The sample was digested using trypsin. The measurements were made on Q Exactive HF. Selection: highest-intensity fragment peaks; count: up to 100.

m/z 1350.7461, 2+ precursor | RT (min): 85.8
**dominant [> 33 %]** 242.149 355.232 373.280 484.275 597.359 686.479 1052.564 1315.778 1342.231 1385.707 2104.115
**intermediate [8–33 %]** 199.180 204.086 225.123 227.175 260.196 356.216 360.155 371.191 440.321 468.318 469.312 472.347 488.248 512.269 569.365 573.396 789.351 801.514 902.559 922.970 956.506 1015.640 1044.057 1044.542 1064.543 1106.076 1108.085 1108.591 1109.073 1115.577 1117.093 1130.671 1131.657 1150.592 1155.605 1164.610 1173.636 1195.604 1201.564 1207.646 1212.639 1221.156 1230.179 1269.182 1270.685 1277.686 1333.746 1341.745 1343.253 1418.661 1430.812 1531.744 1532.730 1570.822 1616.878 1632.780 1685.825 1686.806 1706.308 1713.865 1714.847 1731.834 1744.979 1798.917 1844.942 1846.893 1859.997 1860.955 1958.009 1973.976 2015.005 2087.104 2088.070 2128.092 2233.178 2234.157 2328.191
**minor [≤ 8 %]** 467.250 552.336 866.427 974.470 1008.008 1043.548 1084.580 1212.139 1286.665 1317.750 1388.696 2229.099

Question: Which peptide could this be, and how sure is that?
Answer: LQLLEPFDKWDGKDLTDLTVLIK (high)

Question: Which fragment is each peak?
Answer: y2 +IK (260.196), y3 +L (373.280), y4 +V (472.347), y5 +T (573.396), y6 +L (686.479), y7 +D (801.514), y8 +T (902.559), y9 +L (1015.640), y10 +D (1130.671), y12 +GK (1315.778), y13 +D (1430.812), y14 +W (1616.878), y15 +K (1744.979), y16 +D (1859.997), y18 +PF (2104.115), y18++ (1052.564), y19 +E (2233.178), y19++ (1117.093), y20++ +L (1173.636), y21++ +L (1230.179), b2 +LQ (242.149), b3 +L (355.232), b4 +L (468.318), b5 +E (597.359), b8 +PFD (956.506), b10 +KW (1270.685), b11 +D (1385.707), b13 +GK (1570.822), b14 +D (1685.825), b15 +L (1798.917), b17 +TD (2015.005), b17++ (1008.008), b18 +L (2128.092), b18++ (1064.543), b19 +T (2229.099), b20 +V (2328.191), b20++ (1164.610), b21++ +L (1221.156), b22++ +I (1277.686), y18-NH3 (2087.104), y18-H2O++ (1043.548), y18-NH3++ (1044.057), y19-H2O++ (1108.085), y19-NH3++ (1108.591), b2-NH3 (225.123), b19-H2O++ (1106.076), b20-H2O++ (1155.605), b21-H2O++ (1212.139), b21-NH3++ (1212.639), b22-NH3++ (1269.182), a4 (440.321), a5 (569.365), precursor-H2O++ (1341.745), precursor-NH3++ (1342.231), internal LL-CO (199.180), internal LL (227.175), internal LLE (356.216), internal PFD (360.155), internal QLLE (484.275), internal PFDK (488.248), internal PFDKWD (789.351)